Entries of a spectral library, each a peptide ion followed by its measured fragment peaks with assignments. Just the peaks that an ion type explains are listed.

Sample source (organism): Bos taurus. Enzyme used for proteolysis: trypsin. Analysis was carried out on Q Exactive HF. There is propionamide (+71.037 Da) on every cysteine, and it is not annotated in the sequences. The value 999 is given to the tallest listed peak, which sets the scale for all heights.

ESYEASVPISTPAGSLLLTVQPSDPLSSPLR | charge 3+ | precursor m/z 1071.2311
(1622.913) 50 "y15";
(1509.827) 107 "y14";
(1396.744) 230 "y13";
(1295.698) 175 "y12";
(1223.687) 68 "y24^2";
(1215.175) 24 "y24-NH3^2";
(1196.628) 344 "y11";
(1179.604) 232 "y11-NH3";
(1178.615) 70 "y11-H2O";
(1068.568) 999 "y10";
(1024.568) 25 "y20^2";
(971.515) 35 "y9";
(884.487) 30 "y8";
(769.457) 539 "y7";
(766.326) 82 "b7";
(748.315) 238 "b7-H2O";
(667.254) 42 "b6";
(649.246) 110 "b6-H2O";
(589.811) 68 "y11-H2O^2";
(580.224) 50 "b5";
(562.213) 41 "b5-H2O";
(559.320) 46 "y5";
(539.320) 51 "int. PAGSLL";
(534.788) 65 "y10^2";
(509.191) 37 "b4";
(491.177) 48 "b4-H2O";
(472.288) 52 "y4";
(451.183) 64 "int. SYEA";
(426.234) 28 "int. TVQP";
(399.224) 27 "int. PIST";
(385.258) 56 "y3";
(380.146) 71 "b3";
(364.150) 82 "int. YEA";
(362.135) 50 "b3-H2O";
(300.119) 17 "int. PSD";
(293.113) 67 "int. YE";
(251.103) 25 "int. SY";
(223.109) 19 "int. SY-CO"
P(correct): 99%

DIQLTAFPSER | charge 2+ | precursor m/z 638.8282
(807.396) 999 "y7";
(706.350) 557 "y6";
(635.312) 540 "y5";
(515.767) 117 "y9-H2O^2";
(488.248) 426 "y4";
(357.176) 624 "b3";
(304.162) 162 "y2";
(242.149) 217 "int. IQ";
(229.118) 559 "b2";
(201.123) 851 "a2";
(175.119) 625 "y1";
(120.081) 464 "Imm-F";
(102.055) 127 "Imm-E";
(101.071) 563 "Imm-Q"
P(correct): 99%